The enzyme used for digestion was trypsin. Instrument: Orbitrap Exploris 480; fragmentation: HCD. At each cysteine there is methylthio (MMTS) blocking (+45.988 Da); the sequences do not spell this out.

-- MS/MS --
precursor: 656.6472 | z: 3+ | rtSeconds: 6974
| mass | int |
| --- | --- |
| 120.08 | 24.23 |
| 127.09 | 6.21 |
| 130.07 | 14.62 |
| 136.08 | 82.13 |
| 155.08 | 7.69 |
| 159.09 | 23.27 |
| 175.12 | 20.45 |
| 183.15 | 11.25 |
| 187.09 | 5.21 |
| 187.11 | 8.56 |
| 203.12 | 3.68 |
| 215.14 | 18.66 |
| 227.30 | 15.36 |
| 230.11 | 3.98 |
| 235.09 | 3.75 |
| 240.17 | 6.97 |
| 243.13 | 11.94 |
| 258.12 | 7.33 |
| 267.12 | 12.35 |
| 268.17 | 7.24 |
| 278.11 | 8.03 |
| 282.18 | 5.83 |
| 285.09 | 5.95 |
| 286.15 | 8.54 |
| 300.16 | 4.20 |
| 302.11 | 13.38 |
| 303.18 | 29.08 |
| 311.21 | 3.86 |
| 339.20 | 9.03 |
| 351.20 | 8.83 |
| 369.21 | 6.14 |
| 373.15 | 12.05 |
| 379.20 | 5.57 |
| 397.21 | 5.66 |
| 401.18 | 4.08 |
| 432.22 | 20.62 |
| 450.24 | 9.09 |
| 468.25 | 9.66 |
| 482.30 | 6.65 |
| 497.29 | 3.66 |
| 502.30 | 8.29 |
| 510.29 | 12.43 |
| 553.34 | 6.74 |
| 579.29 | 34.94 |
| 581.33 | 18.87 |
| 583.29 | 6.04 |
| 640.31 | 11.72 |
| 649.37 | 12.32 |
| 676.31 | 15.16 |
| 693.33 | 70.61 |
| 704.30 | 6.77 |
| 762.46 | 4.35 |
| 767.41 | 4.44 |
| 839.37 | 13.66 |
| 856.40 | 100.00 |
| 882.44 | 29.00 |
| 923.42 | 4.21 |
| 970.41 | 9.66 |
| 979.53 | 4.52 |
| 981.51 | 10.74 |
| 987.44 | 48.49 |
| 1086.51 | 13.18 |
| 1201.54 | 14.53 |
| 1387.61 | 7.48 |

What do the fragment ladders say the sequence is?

Precursor m/z 656.6472 at 3+ works out to 1966.920 Da neutral mass.

y series (read from the C-terminus; start 19.018, water plus a proton):
y1 175.12: +156.10 = R
y2 303.18: +128.06 = Q
y3 432.22: +129.04 = E
y4 579.29: +147.07 = F
y5 693.33: +114.04 = N
y6 856.40: +163.07 = Y
y7 987.44: +131.04 = M
y8 1086.51: +99.07 = V
y9 1201.54: +115.03 = D
y10 1387.61: +186.07 = W
What is left from the last y ion to MH+: 580.32 = an unread stretch

b ions: N-terminus first, starting mass one proton (1.007):
b2 243.13: +242.12 = a mass that would fit E + L/I, or K + N
b3 300.16: +57.03 = G
b4 397.21: +97.05 = P
b5 510.29: +113.08 = L/I
b6 581.33: +71.04 = A
b7 767.41: +186.08 = W
b8 882.44: +115.03 = D
b9 981.51: +99.07 = V

Combined: {242.12}GPLAWDVMYNFEQR. These steps give only the mass of each gap. L stands for leucine or isoleucine, which have the same mass.

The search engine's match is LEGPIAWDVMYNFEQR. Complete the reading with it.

Gap 242.12 -> LE (242.127)
Its calculated mass is 1966.925 Da, and the precursor gives 1966.920.

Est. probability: 99%
Fragment ions:
| m/z | ion |
|---|---|
| 120.08 | imm(F) |
| 127.09 | internal GP-CO |
| 136.08 | imm(Y) |
| 155.08 | internal GP |
| 159.09 | imm(W) |
| 175.12 | y1 |
| 215.14 | a2 |
| 243.13 | b2 |
| 258.12 | internal AW |
| 268.17 | internal GPI |
| 278.11 | internal YN |
| 282.18 | internal PIA |
| 286.15 | y2-NH3 |
| 300.16 | b3 |
| 302.11 | internal WD |
| 303.18 | y2 |
| 339.20 | internal GPIA |
| 369.21 | a4 |
| 373.15 | internal AWD |
| 379.20 | b4-H2O |
| 397.21 | b4 |
| 401.18 | internal WDV |
| 432.22 | y3 |
| 482.30 | a5 |
| 510.29 | b5 |
| 553.34 | a6 |
| 579.29 | y4 |
| 581.33 | b6 |
| 583.29 | internal PIAWD |
| 676.31 | y5-NH3 |
| 693.33 | y5 |
| 767.41 | b7 |
| 839.37 | y6-NH3 |
| 856.40 | y6 |
| 882.44 | b8 |
| 970.41 | y7-NH3 |
| 981.51 | b9 |
| 987.44 | y7 |
| 1086.51 | y8 |
| 1201.54 | y9 |
| 1387.61 | y10 |